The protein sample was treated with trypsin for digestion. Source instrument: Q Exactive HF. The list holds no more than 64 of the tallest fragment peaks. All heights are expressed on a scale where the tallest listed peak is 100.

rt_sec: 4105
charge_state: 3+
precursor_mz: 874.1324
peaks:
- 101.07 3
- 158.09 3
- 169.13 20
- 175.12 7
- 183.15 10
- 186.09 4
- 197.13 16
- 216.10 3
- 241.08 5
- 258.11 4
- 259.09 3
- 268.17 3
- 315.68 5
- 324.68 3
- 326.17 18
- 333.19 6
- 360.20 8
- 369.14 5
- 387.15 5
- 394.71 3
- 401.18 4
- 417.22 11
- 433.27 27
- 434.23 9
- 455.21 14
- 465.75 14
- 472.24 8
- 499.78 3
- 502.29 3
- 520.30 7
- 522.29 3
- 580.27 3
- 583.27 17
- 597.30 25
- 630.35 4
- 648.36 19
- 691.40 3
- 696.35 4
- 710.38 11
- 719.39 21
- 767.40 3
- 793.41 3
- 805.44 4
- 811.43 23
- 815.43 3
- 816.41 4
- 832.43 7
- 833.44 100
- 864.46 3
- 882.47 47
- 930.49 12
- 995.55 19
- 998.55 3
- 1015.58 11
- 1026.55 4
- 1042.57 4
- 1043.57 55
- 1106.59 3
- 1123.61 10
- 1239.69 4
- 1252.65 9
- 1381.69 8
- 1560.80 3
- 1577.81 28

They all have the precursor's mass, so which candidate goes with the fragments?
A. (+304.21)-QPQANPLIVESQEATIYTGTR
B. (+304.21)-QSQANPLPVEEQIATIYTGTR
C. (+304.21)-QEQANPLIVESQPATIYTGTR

Candidate B.

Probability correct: 99%
Fragment matches: {"Imm-Q": 101.07, "y1-NH3": 158.09, "internal PV-CO": 169.13, "y1": 175.12, "internal AN": 186.09, "internal PV": 197.13, "internal SQ": 216.10, "internal EE-H2O": 241.08, "internal EQ": 258.11, "internal EE": 259.09, "internal PVE": 326.17, "y3": 333.19, "internal EEQ-H2O": 369.14, "internal EEQ": 387.15, "internal SQAN": 401.18, "b1": 433.27, "y4": 434.23, "internal PVEE": 455.21, "b2-H2O": 502.29, "b2": 520.30, "y5-NH3": 580.27, "internal PVEEQ": 583.27, "y5": 597.30, "b3-H2O": 630.35, "b3": 648.36, "a4": 691.40, "internal PVEEQI": 696.35, "y6": 710.38, "b4": 719.39, "y7-H2O": 793.41, "a5": 805.44, "y7": 811.43, "b5-H2O": 815.43, "b5-NH3": 816.41, "b5": 833.44, "y8-H2O": 864.46, "y8": 882.47, "b6": 930.49, "y9": 995.55, "a7": 1015.58, "b7-NH3": 1026.55, "b7": 1043.57, "y10-NH3": 1106.59, "y10": 1123.61, "b9": 1239.69, "y11": 1252.65, "y12": 1381.69, "y14-NH3": 1560.80, "y14": 1577.81}